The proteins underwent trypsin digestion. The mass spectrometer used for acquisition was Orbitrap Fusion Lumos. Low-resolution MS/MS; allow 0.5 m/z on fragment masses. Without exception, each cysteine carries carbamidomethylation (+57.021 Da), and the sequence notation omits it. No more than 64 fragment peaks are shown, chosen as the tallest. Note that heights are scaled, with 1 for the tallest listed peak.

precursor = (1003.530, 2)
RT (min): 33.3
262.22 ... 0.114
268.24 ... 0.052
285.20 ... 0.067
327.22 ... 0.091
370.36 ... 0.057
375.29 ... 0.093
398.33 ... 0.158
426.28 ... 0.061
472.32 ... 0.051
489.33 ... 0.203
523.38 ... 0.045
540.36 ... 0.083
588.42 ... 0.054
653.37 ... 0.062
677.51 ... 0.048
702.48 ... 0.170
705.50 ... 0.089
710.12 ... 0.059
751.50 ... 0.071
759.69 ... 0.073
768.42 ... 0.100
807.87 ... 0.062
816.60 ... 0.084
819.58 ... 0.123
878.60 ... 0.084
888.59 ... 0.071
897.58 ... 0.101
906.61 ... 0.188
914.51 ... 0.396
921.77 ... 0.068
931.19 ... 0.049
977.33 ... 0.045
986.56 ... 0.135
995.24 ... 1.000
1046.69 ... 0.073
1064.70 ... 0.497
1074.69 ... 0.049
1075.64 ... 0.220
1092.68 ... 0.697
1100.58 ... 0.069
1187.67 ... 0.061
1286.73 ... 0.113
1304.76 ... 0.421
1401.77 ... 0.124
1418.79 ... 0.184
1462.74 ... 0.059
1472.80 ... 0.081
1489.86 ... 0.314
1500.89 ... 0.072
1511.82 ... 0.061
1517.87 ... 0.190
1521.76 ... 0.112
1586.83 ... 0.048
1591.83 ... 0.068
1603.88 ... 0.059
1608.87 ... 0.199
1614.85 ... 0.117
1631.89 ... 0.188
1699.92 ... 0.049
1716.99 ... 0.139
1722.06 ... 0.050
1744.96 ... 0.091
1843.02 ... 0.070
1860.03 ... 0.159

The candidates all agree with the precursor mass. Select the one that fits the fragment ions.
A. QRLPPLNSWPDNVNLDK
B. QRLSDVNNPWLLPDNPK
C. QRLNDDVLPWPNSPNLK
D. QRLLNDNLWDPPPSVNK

It's A: QRLPPLNSWPDNVNLDK.

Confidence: very high
Labelled peaks: {"y2": 262.22, "y3": 375.29, "y4": 489.33, "y5": 588.42, "y6": 702.48, "y8": 914.51, "y9": 1100.58, "y10": 1187.67, "y13": 1511.82, "y14": 1608.87, "y15": 1722.06, "b2": 285.20, "b3": 398.33, "b6": 705.50, "b7": 819.58, "b8": 906.61, "b9": 1092.68, "b11": 1304.76, "b12": 1418.79, "b12++": 710.12, "b13": 1517.87, "b14": 1631.89, "b14++": 816.60, "b15": 1744.96, "b16": 1860.03, "y4-NH3": 472.32, "y8-NH3": 897.58, "y14-NH3": 1591.83, "b2-NH3": 268.24, "b8-H2O": 888.59, "b9-H2O": 1074.69, "b9-NH3": 1075.64, "b11-H2O": 1286.73, "b12-NH3": 1401.77, "b13-NH3": 1500.89, "b14-NH3": 1614.85, "b16-NH3": 1843.02, "a3": 370.36, "a6": 677.51, "a8": 878.60, "a9": 1064.70, "a13": 1489.86, "a14": 1603.88, "a15": 1716.99}